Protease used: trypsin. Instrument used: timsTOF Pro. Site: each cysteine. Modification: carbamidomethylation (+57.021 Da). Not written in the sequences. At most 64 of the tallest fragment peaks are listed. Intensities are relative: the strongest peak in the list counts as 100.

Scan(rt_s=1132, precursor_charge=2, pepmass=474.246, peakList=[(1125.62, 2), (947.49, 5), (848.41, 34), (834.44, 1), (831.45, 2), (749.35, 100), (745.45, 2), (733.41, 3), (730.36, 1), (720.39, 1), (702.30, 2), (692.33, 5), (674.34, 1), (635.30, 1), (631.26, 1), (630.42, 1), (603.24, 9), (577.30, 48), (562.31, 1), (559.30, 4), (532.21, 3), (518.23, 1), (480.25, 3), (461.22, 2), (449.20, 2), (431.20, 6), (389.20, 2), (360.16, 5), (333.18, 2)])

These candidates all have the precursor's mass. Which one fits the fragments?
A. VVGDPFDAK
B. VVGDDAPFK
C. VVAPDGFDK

Answer: A
Series b and y, matched ions: 6 for A, 4 for B and 2 for C.

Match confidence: confident
Fragment annotation:
y(7): 749.35
y(5): 577.30
y(8): 848.41
internal DPF: 360.16
y(6): 692.33
precursor: 947.49
y(4): 480.25
y(3): 333.18